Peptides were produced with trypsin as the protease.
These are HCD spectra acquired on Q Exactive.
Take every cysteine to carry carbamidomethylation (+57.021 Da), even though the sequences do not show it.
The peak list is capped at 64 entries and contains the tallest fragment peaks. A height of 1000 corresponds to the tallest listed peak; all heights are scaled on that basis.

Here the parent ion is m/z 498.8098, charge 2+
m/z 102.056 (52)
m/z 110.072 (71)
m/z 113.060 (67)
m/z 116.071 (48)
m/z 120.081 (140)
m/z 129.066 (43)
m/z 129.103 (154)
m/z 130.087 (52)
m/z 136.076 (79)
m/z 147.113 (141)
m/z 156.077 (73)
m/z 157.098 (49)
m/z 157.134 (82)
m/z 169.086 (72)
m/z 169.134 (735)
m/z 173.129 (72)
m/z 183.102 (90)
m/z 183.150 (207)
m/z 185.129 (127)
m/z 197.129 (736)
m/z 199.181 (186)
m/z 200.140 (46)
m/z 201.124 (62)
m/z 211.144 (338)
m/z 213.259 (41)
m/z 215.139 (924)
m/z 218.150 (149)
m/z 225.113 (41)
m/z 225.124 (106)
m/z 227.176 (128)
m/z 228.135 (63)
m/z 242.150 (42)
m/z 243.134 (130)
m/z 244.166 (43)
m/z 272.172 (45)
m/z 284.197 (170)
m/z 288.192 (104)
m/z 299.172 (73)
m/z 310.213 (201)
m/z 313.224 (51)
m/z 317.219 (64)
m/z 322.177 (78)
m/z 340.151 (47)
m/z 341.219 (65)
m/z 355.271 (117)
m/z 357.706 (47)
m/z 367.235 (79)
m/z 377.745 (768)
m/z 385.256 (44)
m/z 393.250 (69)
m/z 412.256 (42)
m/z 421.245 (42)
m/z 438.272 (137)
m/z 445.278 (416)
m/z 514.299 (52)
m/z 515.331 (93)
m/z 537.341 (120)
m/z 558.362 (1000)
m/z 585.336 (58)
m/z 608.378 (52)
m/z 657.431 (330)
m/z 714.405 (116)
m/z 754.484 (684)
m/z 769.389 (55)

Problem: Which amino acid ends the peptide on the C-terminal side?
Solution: K, that is, lysine.

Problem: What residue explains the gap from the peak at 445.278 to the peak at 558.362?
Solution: It works out to 113.084, which fits leucine or isoleucine (L/I) (residue mass 113.084).

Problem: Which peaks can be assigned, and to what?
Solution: y1 = 147.113, y2 = 218.150, y3 = 317.219, y5 = 445.278, y6 = 558.362, y7 = 657.431, y8 = 754.484, y8++ = 377.745, b2 = 243.134, y1-H2O = 129.103, y1-NH3 = 130.087, y2-H2O = 200.140, y2-NH3 = 201.124, b2-H2O = 225.124, b3-H2O = 322.177, b4-H2O = 421.245, a1 = 102.056, a2 = 215.139, internal GA = 129.066, internal PV-CO = 169.134, internal LP-CO = 183.150, internal PV = 197.129, internal LP = 211.144, internal GAV = 228.135, internal IGA = 242.150, internal GAVA = 299.172, internal LPV = 310.213, internal VIGA = 341.219, internal PVIG = 367.235, internal PVIGA = 438.272, internal PVIGAV = 537.341

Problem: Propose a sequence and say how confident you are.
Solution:
1. ELPVIGAVAK - 0.99

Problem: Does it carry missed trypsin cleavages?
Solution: Missed cleavages: none.

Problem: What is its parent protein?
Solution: DUF808 domain-containing protein (JBJ86_07140, A0AAN5PHL3), residues 54 to 63 (shared; other genes: 4).

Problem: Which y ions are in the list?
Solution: y1, y2, y3, y5, y6, y7 and y8.